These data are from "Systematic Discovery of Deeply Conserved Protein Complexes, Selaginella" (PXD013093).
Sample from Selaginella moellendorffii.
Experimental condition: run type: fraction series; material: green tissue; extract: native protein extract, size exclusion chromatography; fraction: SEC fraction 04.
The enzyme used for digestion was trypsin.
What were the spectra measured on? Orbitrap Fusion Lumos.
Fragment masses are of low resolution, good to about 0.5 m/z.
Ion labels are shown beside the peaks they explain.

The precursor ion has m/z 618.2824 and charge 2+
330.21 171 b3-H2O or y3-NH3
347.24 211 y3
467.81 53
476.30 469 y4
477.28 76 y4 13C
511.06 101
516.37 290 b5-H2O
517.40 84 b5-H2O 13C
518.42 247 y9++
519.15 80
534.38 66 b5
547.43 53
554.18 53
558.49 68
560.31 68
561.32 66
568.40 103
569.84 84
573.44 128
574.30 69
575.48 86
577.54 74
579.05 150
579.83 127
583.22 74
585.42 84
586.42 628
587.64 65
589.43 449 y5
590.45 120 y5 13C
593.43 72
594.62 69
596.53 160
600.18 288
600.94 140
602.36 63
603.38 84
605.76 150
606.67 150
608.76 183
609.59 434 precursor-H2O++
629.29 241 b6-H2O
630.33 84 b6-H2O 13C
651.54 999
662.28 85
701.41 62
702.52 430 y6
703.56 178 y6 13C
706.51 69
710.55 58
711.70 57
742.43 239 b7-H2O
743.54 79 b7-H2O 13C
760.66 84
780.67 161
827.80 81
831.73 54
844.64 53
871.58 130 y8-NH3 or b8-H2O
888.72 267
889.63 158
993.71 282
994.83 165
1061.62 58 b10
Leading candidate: EAM(ox)GELLEGDR - near certain
Molecular formula: C49H82N14O21S | Calculated monoisotopic mass: 1234.5500 Da | Precursor mass error: +0.2 ppm | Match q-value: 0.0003 | Neutral mass: 1234.550 Da